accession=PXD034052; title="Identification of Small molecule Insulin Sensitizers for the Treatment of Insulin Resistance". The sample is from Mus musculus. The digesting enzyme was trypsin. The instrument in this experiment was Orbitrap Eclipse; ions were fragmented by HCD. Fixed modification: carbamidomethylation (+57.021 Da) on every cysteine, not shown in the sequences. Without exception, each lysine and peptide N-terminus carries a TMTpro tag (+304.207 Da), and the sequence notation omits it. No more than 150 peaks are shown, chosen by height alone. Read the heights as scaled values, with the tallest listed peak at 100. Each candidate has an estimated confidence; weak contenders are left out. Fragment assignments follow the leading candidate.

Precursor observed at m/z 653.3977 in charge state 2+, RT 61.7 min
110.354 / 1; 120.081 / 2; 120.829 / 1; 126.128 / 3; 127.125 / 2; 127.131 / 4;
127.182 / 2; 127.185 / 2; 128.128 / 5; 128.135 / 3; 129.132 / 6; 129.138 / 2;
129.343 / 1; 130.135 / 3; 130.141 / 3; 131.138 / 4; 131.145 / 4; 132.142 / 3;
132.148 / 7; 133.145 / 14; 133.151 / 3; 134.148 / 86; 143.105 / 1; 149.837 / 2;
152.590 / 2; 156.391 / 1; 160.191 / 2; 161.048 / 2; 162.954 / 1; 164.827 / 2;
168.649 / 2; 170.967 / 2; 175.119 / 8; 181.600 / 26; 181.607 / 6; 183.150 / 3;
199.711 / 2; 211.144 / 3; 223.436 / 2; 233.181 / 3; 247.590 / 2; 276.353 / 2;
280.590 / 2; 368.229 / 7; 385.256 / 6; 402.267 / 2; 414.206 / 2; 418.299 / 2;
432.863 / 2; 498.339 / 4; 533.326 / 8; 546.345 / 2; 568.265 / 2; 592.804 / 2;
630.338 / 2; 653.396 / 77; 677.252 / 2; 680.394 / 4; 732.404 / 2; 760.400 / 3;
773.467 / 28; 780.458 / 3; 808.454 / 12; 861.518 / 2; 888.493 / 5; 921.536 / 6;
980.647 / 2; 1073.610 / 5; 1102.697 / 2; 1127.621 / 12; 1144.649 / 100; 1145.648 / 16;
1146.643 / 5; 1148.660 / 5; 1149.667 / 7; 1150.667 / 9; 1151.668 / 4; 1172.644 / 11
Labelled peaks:
- 120.081: imm. F
- 126.128: tag reporter
- 127.125: tag reporter
- 127.131: tag reporter
- 128.128: tag reporter
- 128.135: tag reporter
- 129.132: tag reporter
- 129.138: tag reporter
- 130.135: tag reporter
- 130.141: tag reporter
- 131.138: tag reporter
- 131.145: tag reporter
- 132.142: tag reporter
- 132.148: tag reporter
- 133.145: tag reporter
- 133.151: tag reporter
- 134.148: tag reporter
- 175.119: y1
- 368.229: y3-NH3
- 385.256: y3
- 418.299: b1
- 498.339: y4
- 533.326: b2
- 653.396: precursor++
- 680.394: b3
- 773.467: y6
- 780.458: a4
- 808.454: b4
- 888.493: y7
- 921.536: b5
Top hit: LDFQLPIR 85% or LDFQLPLR 15%
Mods: only the fixed ones | Formula: C55[13C]7H101N13[15N]2O15 | Calculated mass: 1304.7777 Da | Error: +2.4 ppm | Matched intensity: 54% | Bond coverage: 6 of 7 | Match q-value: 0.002 | Termini: one end was not made by the enzyme | Residues whose order the peaks leave open: P6-I7